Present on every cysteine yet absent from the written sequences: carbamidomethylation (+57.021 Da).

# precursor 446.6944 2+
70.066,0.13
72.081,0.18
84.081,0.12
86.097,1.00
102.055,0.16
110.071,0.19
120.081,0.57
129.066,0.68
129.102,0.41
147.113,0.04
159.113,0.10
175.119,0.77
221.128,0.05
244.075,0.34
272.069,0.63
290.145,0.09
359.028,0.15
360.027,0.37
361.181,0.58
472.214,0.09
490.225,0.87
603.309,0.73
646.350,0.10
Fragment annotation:
immonium L/I: 86.097
y4: 490.225
y1: 175.119
y5: 603.309
b2-H2O: 272.069
y3: 361.181
a1: 102.055
y2: 290.145
y4-H2O: 472.214
ID: ECLEADR (99%)
Mods: only the fixed ones; Molecular formula: C34H57N11O15S; Calculated monoisotopic mass: 891.3756 Da; Precursor mass error: -1.5 ppm; Cleavages seen: 5 of 6; Protein match: Ribonuclease E (rne, Q88LM4); Protein positions: 362-368; Protein's organism: Pseudomonas putida; Observed mass: 891.374 Da; Order taken from the database: E1-C2

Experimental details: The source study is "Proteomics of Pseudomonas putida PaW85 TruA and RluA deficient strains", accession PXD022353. Organism of origin: Pseudomonas putida KT2440. Recorded for this sample: strain: PaW85 (KT2440 isogenic); material: whole cells; genotype: truA deletion; medium: M9 glucose + casamino acids; time: mid-log phase. enzyme=trypsin. MS used: LTQ Orbitrap XL.